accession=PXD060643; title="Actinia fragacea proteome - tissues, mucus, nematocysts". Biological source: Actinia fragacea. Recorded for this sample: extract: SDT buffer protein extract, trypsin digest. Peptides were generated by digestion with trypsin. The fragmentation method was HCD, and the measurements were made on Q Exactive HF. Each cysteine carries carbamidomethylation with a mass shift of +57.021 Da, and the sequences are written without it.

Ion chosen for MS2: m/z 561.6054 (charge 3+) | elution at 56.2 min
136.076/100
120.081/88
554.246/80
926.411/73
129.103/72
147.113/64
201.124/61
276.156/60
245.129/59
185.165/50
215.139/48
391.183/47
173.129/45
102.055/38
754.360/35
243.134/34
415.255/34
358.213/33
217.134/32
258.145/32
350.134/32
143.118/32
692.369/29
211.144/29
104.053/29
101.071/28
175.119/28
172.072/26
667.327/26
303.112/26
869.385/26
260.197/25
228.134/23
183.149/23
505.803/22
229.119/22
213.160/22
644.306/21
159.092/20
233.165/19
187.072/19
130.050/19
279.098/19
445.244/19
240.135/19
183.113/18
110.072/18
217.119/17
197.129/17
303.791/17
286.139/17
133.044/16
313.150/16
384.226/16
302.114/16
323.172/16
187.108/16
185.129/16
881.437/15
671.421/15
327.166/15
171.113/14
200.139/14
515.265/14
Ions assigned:
y1 +K	147.11
y2 +E	276.16
y3 +D	391.18
y4 +Y	554.25
y5 +L	667.33
y6 +S	754.36
y7 +D	869.39
y8 +G	926.41
b2 +VL	213.16
b4 +NG	384.23
b5 +M	515.27
b6 +E	644.31
y1-H2O	129.10
y2-H2O	258.15
a2	185.17
int(IGD)	286.14
int(NGM)	303.11
immonium E	102.06
immonium M	104.05
immonium Y	136.08
Match: VLNGMEIGDSLYDEK - confident, 99%
PTMs: none
Formula: C72H115N17O27S
Error: +4.4 ppm
Intensity explained: 43%
Order not fixed by the main ion series: V1-L2, N3-G4